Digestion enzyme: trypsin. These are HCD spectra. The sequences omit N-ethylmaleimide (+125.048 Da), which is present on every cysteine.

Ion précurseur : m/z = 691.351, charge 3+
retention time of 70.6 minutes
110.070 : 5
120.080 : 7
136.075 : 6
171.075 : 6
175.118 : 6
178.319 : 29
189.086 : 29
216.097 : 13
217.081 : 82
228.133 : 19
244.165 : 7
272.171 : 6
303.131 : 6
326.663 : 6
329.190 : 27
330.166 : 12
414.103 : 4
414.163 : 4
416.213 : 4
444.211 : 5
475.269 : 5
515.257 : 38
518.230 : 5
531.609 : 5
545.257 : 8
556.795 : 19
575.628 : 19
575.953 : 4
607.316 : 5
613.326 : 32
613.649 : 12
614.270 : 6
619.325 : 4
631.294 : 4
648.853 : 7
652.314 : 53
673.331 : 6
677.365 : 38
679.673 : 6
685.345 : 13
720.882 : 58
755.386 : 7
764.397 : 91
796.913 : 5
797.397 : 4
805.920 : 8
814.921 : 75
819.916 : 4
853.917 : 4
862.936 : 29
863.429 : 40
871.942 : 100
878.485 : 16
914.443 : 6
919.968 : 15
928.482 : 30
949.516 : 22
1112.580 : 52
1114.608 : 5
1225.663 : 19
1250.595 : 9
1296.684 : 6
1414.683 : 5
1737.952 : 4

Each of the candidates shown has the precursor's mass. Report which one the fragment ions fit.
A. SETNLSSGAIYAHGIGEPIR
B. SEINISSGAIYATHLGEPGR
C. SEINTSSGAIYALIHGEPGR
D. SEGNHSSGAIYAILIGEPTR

Option C, SEINTSSGAIYALIHGEPGR. Per candidate, the matched b and y ions number 15 for A, 10 for B, 23 for C and 4 for D.

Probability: 99%
Fragment assignments: {"H immonium": 110.070, "Y immonium": 136.075, "y1": 175.118, "a2": 189.086, "int NT": 216.097, "b2": 217.081, "int IN": 228.133, "int NTS": 303.131, "y6++": 326.663, "y3": 329.190, "b3": 330.166, "a4": 416.213, "b4": 444.211, "y9++": 475.269, "y5": 515.257, "b5": 545.257, "y10++": 556.795, "b6-H2O": 614.270, "y18+++": 619.325, "y12++": 648.853, "y6": 652.314, "y13++": 677.365, "prec-H2O+++": 685.345, "y14++": 720.882, "y15-H2O++": 755.386, "y15++": 764.397, "y16-H2O++": 805.920, "y16++": 814.921, "y17-H2O++": 862.936, "b17-H2O++": 863.429, "y17++": 871.942, "y8": 878.485, "y18-NH3++": 919.968, "y18++": 928.482, "y9": 949.516, "y10": 1112.580, "y11": 1225.663, "y12": 1296.684}